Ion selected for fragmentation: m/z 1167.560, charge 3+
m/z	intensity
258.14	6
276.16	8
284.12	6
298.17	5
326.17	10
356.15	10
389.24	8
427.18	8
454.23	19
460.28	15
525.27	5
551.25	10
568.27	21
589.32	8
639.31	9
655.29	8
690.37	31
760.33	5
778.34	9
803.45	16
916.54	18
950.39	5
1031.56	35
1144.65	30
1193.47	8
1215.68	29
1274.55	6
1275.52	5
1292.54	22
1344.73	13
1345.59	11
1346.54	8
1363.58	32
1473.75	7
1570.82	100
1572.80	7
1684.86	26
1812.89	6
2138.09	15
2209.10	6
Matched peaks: 276.16: y_2; 389.24: y_3; 460.28: y_4; 589.32: y_5; 690.37: y_6; 803.45: y_7; 916.54: y_8; 1031.56: y_9; 1144.65: y_10; 1215.68: y_11; 1344.73: y_12; 1570.82: y_14; 1684.86: y_15; 2138.09: y_19; 778.34: b_8; 950.39: b_10; 1193.47: b_13; 1292.54: b_14; 1363.58: b_15; 258.14: y_2-18; 760.33: b_8-18; 1275.52: b_14-17; 1346.54: b_15-17; 284.12: internal-APD; 326.17: internal-PDI; 356.15: internal-PEE; 427.18: internal-PEEA; 454.23: internal-PDIQ; 568.27: internal-PDIQN; 655.29: internal-PEEALD
Candidate peptides:
- YGQSAGN[Deamidated]VGDEGGVAPDIQNPEEALDLITEAIEK (75%)
- YGQ[Deamidated]SAGNVGDEGGVAPDIQNPEEALDLITEAIEK (15%)
The fragments leave the site open.

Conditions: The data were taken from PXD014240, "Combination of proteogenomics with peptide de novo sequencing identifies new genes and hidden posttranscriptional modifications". The sample was sourced from Sordaria macrospora. Sample details: strain: R19027 (wild type); genotype: wild type; genome: PRJNA391581; material: mycelium; time: 7 days; medium: BMM liquid medium; method: trypsin digestion, pH 8. Enzymatic digestion was performed using trypsin.